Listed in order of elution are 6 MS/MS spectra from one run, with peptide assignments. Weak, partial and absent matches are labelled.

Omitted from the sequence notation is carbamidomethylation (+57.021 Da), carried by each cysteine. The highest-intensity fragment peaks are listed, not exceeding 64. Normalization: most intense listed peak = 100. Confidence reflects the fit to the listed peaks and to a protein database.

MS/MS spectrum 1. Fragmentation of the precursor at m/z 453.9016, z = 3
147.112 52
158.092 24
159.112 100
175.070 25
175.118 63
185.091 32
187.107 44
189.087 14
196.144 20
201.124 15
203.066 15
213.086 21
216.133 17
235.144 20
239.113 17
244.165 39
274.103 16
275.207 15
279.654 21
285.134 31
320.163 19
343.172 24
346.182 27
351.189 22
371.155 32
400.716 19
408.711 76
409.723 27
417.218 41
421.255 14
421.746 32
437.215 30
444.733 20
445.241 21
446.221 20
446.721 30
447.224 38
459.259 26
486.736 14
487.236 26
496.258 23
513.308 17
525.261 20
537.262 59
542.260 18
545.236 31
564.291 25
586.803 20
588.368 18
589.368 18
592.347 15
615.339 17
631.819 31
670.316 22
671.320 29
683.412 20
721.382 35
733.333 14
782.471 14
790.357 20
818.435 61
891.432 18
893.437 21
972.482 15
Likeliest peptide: SVVTGDVHGTTGTK picked at isotope +1 [0.90]
Modified residues: none
Elemental formula: C56H95N17O22
Calculated mass: 1357.6838 Da
Fragment ions: 147.112 = y1, 159.112 = a2, 187.107 = b2, 274.103 = int TGD, 351.189 = y7++, 400.716 = y8++, 486.736 = y10++, 487.236 = y10++ isotope, 537.262 = y11++, 564.291 = y6, 586.803 = y12++, 972.482 = y10

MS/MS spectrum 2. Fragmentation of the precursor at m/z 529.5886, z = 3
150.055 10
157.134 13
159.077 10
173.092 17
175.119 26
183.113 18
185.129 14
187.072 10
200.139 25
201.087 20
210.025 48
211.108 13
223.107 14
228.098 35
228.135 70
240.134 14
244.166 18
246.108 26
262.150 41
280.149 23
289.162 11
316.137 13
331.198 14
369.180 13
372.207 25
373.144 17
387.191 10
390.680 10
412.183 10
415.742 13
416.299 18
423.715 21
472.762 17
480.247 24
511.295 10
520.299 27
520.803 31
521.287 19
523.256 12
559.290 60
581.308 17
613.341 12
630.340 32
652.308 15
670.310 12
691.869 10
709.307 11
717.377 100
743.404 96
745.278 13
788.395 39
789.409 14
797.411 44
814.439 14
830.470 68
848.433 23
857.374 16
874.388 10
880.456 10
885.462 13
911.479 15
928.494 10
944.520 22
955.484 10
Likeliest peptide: EKEPGEQASAPMSPK picked at isotope +1 [0.99]
Modified residues: none
Elemental formula: C66H108N18O25S
Calculated mass: 1584.7454 Da
Fragment ions: 223.107 = y4-NH3++, 240.134 = b2-H2O, 244.166 = y2, 280.149 = y5++, 331.198 = y3, 369.180 = b3-H2O, 387.191 = b3, 390.680 = b7-H2O++, 523.256 = y10++, 559.290 = y5, 630.340 = y6, 670.310 = b6, 788.395 = y8

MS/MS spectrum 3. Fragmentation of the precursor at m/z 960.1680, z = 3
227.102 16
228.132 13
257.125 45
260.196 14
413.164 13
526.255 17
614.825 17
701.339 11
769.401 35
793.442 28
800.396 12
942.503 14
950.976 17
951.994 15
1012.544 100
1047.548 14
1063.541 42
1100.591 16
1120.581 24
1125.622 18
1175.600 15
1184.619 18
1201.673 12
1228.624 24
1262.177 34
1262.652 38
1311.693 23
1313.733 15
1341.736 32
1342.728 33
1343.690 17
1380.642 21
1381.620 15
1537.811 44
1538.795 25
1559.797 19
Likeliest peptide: AGQVGVQLPEVQLPEGELPAQAAAGADLK with a sodium ion in place of a proton (+21.982 Da) (unlocalised) [0.40]
Fragment ions: 227.102 = int PE, 257.125 = b3, 260.196 = y2, 526.255 = int PEGEL, 769.401 = y16++, 1012.544 = y11, 1063.541 = y21++, 1100.591 = b11, 1125.622 = y12, 1175.600 = y23-NH3++, 1228.624 = b12, 1262.177 = y25++, 1311.693 = y14, 1341.736 = b13, 1342.728 = b13 isotope, 1537.811 = y16

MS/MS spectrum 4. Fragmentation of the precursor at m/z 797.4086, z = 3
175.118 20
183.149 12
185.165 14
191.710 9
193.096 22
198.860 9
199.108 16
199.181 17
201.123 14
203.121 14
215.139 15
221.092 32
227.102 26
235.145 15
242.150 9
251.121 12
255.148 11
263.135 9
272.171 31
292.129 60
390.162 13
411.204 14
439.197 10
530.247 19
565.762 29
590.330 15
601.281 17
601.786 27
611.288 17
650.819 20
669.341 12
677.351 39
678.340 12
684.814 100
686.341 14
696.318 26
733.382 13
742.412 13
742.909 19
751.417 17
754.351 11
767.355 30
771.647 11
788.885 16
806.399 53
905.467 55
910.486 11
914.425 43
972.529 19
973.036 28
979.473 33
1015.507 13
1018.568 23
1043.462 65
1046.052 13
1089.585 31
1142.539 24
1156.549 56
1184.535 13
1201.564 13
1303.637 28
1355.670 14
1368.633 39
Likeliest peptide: GM(+15.99)GSGQLQNLGAAVAIVESSNTIR picked at isotope +1 [0.90]
Modified residues: oxidation on M2
Elemental formula: C98H169N31O36S
Calculated mass: 2388.2067 Da
Fragment ions: 175.118 = y1, 590.330 = y5, 677.351 = y6, 742.412 = y15-NH3++, 742.909 = y15-NH3++ isotope, 806.399 = y7, 905.467 = y8, 1018.568 = y9, 1089.585 = y10, 1184.535 = b13-NH3, 1201.564 = b13

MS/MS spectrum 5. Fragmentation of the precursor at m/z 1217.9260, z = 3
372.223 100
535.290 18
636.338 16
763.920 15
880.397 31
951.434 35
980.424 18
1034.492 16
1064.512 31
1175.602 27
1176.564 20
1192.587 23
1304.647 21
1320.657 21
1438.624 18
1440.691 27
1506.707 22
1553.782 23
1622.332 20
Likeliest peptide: FKVEAPEEYSLFLFVDETWQQLAEDTYPQK picked at isotope +1 [0.90]
Modified residues: none
Elemental formula: C171H244N36O53
Calculated mass: 3649.7504 Da
Fragment ions: 372.223 = y3, 535.290 = y4, 636.338 = y5, 880.397 = y7, 951.434 = y8, 1064.512 = y9, 1192.587 = y10, 1320.657 = y11, 1440.691 = b12, 1506.707 = y12, 1553.782 = b13

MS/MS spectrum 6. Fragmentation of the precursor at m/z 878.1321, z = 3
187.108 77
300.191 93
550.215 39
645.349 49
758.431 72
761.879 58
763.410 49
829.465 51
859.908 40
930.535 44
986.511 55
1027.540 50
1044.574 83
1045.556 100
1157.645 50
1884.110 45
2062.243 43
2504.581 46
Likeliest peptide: SVLLCGLETQVCILNTALDLLER picked at isotope +2 [0.90]
Modified residues: only the fixed ones
Elemental formula: C113H196N30O37S2
Calculated mass: 2629.3819 Da
Fragment ions: 187.108 = b2, 300.191 = b3, 645.349 = y5, 758.431 = y6, 829.465 = y7, 930.535 = y8, 1027.540 = y9-NH3, 1044.574 = y9, 1157.645 = y10

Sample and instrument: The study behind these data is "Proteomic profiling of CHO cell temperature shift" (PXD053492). This sample is of Cricetulus griseus origin. Digested with trypsin. Instrument: Orbitrap Eclipse (fragmentation by HCD).